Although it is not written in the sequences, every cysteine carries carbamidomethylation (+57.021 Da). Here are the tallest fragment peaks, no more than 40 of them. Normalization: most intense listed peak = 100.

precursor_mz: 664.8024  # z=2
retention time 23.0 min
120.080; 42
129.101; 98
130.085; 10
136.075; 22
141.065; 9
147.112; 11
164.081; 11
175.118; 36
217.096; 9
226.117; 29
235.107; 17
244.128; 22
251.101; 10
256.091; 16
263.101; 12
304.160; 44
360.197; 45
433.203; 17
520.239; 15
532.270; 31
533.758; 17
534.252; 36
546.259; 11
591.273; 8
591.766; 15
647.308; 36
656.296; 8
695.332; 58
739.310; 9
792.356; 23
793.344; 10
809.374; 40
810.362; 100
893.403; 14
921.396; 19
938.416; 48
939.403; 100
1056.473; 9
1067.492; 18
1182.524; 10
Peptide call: FDKENYVEER (99%)
Theoretical neutral mass: 1327.6044 Da
Mass error: -10.7 ppm
Explained intensity: 42%
Backbone bonds with an ion: 9 of 9
Precursor neutral mass: 1327.590 Da
Fragment assignments: 120.08 [F immonium], 136.08 [Y immonium], 175.12 [y1], 235.11 [a2], 244.13 [DK internal], 263.10 [b2], 304.16 [y2], 433.20 [y3], 520.24 [b4], 532.27 [y4], 533.76 [y8(2+)], 591.27 [y9(2+)], 656.30 [p-NH3(2+)], 695.33 [y5], 809.37 [y6], 921.40 [y7-NH3], 938.42 [y7]

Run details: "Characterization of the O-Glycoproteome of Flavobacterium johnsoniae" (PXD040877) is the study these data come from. The sample was taken from Flavobacterium johnsoniae UW101. Recorded for this sample: strain: UW101; material: soluble fraction; extract: SDS-PAGE gel bands, trypsin digest. The proteins underwent trypsin digestion. Analysis was carried out on Orbitrap Fusion Lumos.